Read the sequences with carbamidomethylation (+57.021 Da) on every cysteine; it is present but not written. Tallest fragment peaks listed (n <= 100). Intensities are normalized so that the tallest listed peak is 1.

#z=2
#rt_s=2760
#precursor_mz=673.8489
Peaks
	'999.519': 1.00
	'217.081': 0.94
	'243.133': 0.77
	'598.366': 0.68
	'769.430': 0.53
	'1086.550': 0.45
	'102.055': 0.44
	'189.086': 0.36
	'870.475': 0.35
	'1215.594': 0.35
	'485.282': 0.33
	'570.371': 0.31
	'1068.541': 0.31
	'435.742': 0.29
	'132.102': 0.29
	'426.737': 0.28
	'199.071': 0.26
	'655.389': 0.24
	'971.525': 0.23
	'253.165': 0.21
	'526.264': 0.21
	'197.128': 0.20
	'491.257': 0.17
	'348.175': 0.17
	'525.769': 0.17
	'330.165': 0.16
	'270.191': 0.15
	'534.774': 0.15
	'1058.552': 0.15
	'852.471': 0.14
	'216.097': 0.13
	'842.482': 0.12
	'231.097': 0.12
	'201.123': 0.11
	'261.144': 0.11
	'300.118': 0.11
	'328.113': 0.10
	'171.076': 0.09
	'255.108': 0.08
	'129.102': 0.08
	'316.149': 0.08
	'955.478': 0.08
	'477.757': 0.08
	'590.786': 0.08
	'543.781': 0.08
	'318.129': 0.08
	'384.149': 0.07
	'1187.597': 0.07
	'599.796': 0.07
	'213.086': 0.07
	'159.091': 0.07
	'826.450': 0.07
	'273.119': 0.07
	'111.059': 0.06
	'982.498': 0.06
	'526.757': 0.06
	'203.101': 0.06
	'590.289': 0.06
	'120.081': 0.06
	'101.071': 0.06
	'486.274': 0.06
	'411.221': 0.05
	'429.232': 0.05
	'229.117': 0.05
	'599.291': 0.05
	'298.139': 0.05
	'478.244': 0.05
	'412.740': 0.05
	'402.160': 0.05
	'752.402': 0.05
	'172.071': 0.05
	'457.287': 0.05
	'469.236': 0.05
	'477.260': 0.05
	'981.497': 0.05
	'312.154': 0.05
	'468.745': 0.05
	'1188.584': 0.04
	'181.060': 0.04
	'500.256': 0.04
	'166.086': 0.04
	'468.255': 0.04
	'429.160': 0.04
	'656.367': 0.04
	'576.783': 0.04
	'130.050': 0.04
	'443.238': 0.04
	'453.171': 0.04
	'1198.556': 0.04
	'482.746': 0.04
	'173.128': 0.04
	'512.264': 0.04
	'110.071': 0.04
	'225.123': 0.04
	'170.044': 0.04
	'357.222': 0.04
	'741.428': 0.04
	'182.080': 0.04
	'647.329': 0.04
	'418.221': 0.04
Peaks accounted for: 132.102 y(1)+ +L; 261.144 y(2)+ +E; 348.175 y(3)+ +S; 270.191 b(2)+ +IR; 357.222 b(3)+ +S; 485.282 b(4)+ +Q; 598.366 b(5)+ +I; 655.389 b(6)+ +G; 769.430 b(7)+ +N; 870.475 b(8)+ +T; 435.742 b(8)++; 999.519 b(9)+ +E; 1086.550 b(10)+ +S; 543.781 b(10)++; 1215.594 b(11)+ +E; 243.133 y(2)-H2O+; 330.165 y(3)-H2O+; 253.165 b(2)-NH3+; 468.255 b(4)-NH3+; 752.402 b(7)-NH3+; 852.471 b(8)-H2O+; 426.737 b(8)-H2O++; 982.498 b(9)-NH3+; 491.257 b(9)-H2O++; 1068.541 b(10)-H2O+; 534.774 b(10)-H2O++; 1198.556 b(11)-NH3+; 599.291 b(11)-H2O++; 457.287 a(4)+; 570.371 a(5)+; 842.482 a(8)+; 971.525 a(9)+; 1058.552 a(10)+; 1187.597 a(11)+; 172.071 int GN; 189.086 int ES-CO; 199.071 int ES-H2O; 203.101 int TE-CO; 213.086 int TE-H2O; 216.097 int SQ; 217.081 int ES; 231.097 int TE; 255.108 int GNT-H2O; 273.119 int GNT; 300.118 int TES-H2O; 318.129 int TES; 402.160 int GNTE; 101.071 Q immonium; 102.055 E immonium; 599.796 b(11)-H2O++ M+1
Peptide matches: {"IRSQIGNTESEL": "firm, 99%"}
Modified residues: none; Protein: Ganglioside-induced differentiation-associated protein 1 (GDAP1, Q8TB36); Stretches of unproven order: I1-R2

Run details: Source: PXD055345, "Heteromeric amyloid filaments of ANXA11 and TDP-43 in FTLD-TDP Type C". Species sampled: Homo sapiens. The sample: material: prefrontal cortex, sarkosyl-insoluble filament extract; clinical group: FTLD-TDP type C; extract: sarkosyl-insoluble, chymotrypsin digest; fraction: 1. Digestion: chymotrypsin. Mass spectrometer: Q Exactive Plus. Fragmentation method: HCD.